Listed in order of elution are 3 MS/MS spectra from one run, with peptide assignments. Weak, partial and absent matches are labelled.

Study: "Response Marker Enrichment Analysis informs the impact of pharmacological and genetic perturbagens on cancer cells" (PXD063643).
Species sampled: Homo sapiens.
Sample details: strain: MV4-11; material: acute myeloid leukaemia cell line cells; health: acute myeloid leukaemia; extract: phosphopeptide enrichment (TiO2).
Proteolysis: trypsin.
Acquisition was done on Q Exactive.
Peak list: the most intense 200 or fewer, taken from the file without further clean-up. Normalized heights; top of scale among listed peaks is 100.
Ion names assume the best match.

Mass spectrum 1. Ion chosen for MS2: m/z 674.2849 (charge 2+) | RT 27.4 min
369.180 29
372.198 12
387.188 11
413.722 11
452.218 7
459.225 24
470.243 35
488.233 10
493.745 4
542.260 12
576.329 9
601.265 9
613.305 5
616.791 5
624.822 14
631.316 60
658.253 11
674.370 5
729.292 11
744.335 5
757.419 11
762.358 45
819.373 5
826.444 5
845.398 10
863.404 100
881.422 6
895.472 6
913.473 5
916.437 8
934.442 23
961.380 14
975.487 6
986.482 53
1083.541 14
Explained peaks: 863.404 y9-H3PO4 | 631.316 y7-H3PO4 | 762.358 y8-H3PO4 | 369.180 b4-H2O | 459.225 y5-H3PO4 | 934.442 y10-H3PO4 | 961.380 y9 | 372.198 y4-H3PO4 | 387.188 b4 | 658.253 y6 | 729.292 y7 | 488.233 b5 | 601.265 b6-H2O
Peptide candidates:
- (ac)-ATTATMATSGS(ph)AR (0.75)
- (ac)-ATTATMATS(ph)GSAR (0.20)
The site of the modification is ambiguous.

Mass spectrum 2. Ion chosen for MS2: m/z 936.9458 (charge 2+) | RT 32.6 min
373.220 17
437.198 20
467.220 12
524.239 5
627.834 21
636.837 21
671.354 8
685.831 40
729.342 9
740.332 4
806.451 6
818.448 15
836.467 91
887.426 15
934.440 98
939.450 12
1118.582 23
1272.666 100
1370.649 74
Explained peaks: 1272.666 y13-H3PO4 | 934.440 y8 | 836.467 y8-H3PO4 | 1370.649 y13 | 685.831 y13 2+ | 636.837 y13-H3PO4 2+ | 373.220 y3 | 939.450 b11 | 729.342 y14 2+ | 740.332 y6
Peptide candidates:
- SLGSASPGPGQPPLSS(ph)PTR (0.75)
- SLGSASPGPGQPPLS(ph)SPTR (0.10)
The site of the modification is ambiguous.

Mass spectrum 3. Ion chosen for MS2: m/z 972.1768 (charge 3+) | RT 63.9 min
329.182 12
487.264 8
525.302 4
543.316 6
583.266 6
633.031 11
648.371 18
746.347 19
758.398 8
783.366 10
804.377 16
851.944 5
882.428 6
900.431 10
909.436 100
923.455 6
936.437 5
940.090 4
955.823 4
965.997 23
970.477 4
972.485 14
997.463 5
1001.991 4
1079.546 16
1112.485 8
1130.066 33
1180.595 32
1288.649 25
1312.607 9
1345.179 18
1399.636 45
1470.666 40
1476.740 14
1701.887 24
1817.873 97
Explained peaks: 909.436 y17 2+ | 1817.873 y17 | 1399.636 y13 | 1470.666 y14 | 1130.066 y22 2+ | 1180.595 y23 2+ | 1079.546 y21 2+ | 804.377 y15 2+ | 329.182 int(LSQ) | 783.366 y7 | 900.431 y17-H2O 2+ | 1312.607 y12 | 1112.485 y10 | 882.428 y8 | 997.463 y9
Peptide candidates:
- ILLSQTTGVAIPLHASSLDDVSLAST(ph)PK (0.50)
- ILLSQTTGVAIPLHASSLDDVSLAS(ph)TPK (0.20)
- ILLSQTTGVAIPLHASSLDDVS(ph)LASTPK (0.20)
The site of the modification is ambiguous.